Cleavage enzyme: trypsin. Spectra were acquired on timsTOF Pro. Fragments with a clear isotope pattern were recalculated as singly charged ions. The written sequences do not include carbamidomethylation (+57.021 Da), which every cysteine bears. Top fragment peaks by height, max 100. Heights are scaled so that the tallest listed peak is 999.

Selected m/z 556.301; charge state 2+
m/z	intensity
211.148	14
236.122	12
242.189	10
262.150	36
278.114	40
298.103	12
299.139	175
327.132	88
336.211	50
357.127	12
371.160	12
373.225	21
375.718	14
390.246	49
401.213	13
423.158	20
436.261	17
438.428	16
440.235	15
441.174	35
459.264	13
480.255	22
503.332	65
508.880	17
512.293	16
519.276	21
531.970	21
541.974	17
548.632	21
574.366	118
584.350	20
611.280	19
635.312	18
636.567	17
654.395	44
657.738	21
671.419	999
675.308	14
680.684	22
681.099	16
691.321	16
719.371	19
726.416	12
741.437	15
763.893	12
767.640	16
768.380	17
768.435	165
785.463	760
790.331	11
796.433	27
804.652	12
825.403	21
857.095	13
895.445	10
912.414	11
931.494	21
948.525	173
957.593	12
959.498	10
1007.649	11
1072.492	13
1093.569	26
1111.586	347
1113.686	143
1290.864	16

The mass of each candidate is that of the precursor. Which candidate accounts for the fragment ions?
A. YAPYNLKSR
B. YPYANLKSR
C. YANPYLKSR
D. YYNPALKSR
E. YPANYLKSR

The answer is YYNPALKSR, option D.

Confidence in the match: 99%
What each peak is:
262.150  y2
278.114  YN internal
299.139  a2
327.132  b2
336.211  y6^2
390.246  y3
441.174  b3
503.332  y4
574.366  y5
654.395  y6-17
671.419  y6
768.435  y7-17
785.463  y7
931.494  y8-17
948.525  y8
1111.586  prec